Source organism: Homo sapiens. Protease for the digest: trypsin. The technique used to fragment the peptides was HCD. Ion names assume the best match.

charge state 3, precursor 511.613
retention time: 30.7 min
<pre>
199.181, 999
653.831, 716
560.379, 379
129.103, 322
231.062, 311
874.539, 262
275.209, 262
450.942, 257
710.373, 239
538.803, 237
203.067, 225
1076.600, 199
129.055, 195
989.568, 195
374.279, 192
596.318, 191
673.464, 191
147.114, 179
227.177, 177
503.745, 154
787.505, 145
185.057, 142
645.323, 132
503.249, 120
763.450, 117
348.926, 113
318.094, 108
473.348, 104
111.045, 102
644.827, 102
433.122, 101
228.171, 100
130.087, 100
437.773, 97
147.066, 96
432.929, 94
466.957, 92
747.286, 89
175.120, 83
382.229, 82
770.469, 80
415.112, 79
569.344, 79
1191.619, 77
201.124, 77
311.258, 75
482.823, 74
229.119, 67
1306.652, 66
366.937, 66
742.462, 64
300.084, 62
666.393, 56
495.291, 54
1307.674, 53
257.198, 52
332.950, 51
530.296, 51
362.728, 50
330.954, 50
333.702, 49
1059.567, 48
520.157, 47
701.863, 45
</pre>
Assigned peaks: 147.114 [y1+], 275.209 [y2+], 374.279 [y3+], 473.348 [y4+], 560.379 [y5+], 673.464 [y6+], 787.505 [y7+], 874.539 [y8+], 437.773 [y8++], 989.568 [y9+], 495.291 [y9++], 1076.600 [y10+], 538.803 [y10++], 1191.619 [y11+], 596.318 [y11++], 1306.652 [y12+], 653.831 [y12++], 710.373 [y13++], 227.177 [b2+], 129.103 [y1-H2O+], 130.087 [y1-NH3+], 257.198 [y2-H2O+], 1059.567 [y10-NH3+], 644.827 [y12-H2O++], 645.323 [y12-NH3++], 701.863 [y13-NH3++], 199.181 [a2+], 185.057 [DS-H2O internal], 201.124 [LS internal], 203.067 [DS internal], 228.171 [VK internal], 229.119 [LD internal], 231.062 [DD internal], 300.084 [DDS-H2O internal], 318.094 [DDS internal], 433.122 [DDSD internal]
ID: ILDDSDSNLSVVKK (tentative); or IIDDSDSNLSVVKK (tentative)
The sequence fits with Ile and with Leu.
Neutral mass: 1531.817 Da